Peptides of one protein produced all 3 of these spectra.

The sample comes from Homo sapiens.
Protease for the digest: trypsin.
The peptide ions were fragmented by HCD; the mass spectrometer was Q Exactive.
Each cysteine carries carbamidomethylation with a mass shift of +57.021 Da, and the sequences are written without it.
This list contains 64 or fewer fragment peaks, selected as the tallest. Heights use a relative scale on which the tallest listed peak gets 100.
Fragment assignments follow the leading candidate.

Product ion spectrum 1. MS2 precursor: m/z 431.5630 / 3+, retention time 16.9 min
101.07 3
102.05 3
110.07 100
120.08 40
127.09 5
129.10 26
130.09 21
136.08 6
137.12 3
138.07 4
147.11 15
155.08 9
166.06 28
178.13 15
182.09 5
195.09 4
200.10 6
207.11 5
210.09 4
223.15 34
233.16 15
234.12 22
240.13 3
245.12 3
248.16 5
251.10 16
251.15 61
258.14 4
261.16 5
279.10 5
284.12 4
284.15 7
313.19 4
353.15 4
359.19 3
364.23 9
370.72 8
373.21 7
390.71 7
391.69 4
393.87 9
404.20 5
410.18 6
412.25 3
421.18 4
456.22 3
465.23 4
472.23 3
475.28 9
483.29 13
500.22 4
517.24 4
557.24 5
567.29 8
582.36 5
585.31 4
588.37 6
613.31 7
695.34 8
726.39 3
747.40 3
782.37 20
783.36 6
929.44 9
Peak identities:
y1	147.11
y3	373.21
y5	567.29
y5++	284.15
y7	695.34
y8	782.37
y8++	391.69
y9	929.44
y9++	465.23
y11+++	393.87
b2	251.15
b3	364.23
b7	726.39
y1-H2O	129.10
y1-NH3	130.09
y2-H2O	258.14
y9-H2O++	456.22
a2	223.15
internal GP-CO	127.09
internal GP	155.08
internal HG	195.09
internal IF-CO	233.16
internal IF	261.16
internal GPE	284.12
internal SGAH	353.15
internal HGPE	421.18
E immonium	102.05
H immonium	110.07
F immonium	120.08
Suggested sequence: LHIFSGAHGPEK [0.99]

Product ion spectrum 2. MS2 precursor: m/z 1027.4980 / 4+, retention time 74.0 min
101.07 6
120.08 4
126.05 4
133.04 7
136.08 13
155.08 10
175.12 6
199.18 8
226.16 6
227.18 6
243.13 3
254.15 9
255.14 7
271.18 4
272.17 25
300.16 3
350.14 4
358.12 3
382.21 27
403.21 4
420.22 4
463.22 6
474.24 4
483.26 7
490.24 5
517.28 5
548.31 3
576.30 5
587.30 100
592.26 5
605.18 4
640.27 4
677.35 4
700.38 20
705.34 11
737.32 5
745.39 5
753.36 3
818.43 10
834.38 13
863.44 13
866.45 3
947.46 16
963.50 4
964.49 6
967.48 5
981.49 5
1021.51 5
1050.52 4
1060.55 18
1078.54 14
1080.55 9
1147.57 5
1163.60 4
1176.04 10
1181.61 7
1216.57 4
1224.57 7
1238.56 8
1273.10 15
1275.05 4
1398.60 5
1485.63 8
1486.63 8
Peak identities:
y1	175.12
y2	272.17
y3	403.21
y4	490.24
y5	587.30
y6	700.38
y7	863.44
y8	964.49
y9	1021.51
y10	1078.54
y11	1238.56
y12	1398.60
y13	1485.63
y21++	1176.04
y22++	1224.57
y23++	1273.10
b2	227.18
b5	576.30
b6	705.34
b7	818.43
b8	981.49
b9	1080.55
b10	1181.61
y2-NH3	255.14
y8-NH3	947.46
y8-NH3++	474.24
b10-H2O	1163.60
a2	199.18
a5	548.31
a6	677.35
internal PG	155.08
internal LE	243.13
internal PGV	254.15
internal LEG	300.16
internal EGY	350.14
internal PGVQ	382.21
internal QPPP	420.22
internal LEGY	463.22
internal PPPPQ	517.28
Q immonium	101.07
C(cam) immonium	133.04
Y immonium	136.08
y13 iso1	1486.63
Suggested sequence: LLEGYEIYVTPGVQPPPPQMGEIISCCGGTYLPSMPR [0.99]

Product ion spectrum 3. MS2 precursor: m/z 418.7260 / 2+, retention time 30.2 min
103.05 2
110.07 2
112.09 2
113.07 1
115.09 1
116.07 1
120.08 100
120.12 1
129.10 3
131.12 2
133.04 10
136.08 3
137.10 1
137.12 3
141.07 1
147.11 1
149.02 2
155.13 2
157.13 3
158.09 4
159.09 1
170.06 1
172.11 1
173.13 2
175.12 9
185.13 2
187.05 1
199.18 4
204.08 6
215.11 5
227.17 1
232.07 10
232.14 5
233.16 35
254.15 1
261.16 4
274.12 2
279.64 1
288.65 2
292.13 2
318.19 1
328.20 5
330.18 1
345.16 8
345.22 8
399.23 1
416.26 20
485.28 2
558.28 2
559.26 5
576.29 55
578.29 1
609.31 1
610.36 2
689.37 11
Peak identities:
y1	175.12
y2	232.14
y3	345.22
y4	416.26
y5	576.29
y5++	288.65
y6	689.37
b2	261.16
y1-NH3	158.09
y2-NH3	215.11
y3-NH3	328.20
y4-NH3	399.23
y5-NH3	559.26
a2	233.16
internal AL-CO	157.13
internal AL	185.13
internal CA-CO	204.08
internal CA	232.07
internal LC	274.12
internal LCA	345.16
R-NH3 immonium	112.09
F immonium	120.08
C(cam) immonium	133.04
Suggested sequence: FLCALGR [0.99]

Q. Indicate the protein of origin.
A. Mediator of DNA damage checkpoint protein 1 (MDC1, Q14676).